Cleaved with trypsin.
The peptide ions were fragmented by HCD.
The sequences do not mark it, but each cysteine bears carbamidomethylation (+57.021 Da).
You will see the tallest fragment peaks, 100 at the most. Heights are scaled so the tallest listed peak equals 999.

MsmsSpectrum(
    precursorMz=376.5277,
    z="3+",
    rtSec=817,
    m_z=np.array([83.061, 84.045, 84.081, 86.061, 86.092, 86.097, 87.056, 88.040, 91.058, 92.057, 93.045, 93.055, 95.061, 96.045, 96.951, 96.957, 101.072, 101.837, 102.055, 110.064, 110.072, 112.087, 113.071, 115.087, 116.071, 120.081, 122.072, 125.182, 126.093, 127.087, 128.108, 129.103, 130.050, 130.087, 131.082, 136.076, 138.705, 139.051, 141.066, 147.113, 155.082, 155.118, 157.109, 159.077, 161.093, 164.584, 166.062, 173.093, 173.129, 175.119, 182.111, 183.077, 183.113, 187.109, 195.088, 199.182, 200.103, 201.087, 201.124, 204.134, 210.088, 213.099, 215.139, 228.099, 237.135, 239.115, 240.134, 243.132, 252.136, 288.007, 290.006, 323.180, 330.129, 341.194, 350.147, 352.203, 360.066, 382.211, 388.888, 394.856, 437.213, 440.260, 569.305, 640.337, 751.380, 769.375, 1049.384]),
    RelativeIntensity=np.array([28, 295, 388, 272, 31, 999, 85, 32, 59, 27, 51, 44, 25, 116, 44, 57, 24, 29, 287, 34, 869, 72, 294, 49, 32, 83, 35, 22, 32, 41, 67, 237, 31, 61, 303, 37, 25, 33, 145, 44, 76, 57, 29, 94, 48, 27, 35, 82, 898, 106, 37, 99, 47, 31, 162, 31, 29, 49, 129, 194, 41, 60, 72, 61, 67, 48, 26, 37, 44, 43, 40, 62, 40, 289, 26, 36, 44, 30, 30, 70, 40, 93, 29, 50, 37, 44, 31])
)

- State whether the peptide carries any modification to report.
  No modification to report.

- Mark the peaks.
  y1 +K = 147.11, y2 +G = 204.13, y3 +H = 341.19, y4 +V = 440.26, y5 +E = 569.31, y6 +A = 640.34, y7 +E = 769.38, b2 +GT = 159.08, y1-18 = 129.10, y1-17 = 130.09, y2-17 = 187.11, y3-18 = 323.18, y7-18 = 751.38, b2-18 = 141.07, b3-18 = 228.10, a2 = 131.08, internal-EAE = 330.13, internal-AEVH = 437.21, imm E-18 = 84.05, imm K-17 = 84.08, imm L/I = 86.10, imm E = 102.06, imm H = 110.07

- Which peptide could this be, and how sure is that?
  GTSIEAEVHGK
Confidence: 99%
Other possibilities: n/a

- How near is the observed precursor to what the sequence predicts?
  The calculated m/z equals 376.5279; accordingly, the error equals -0.5 ppm.

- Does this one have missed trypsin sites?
  Missed cleavages: none.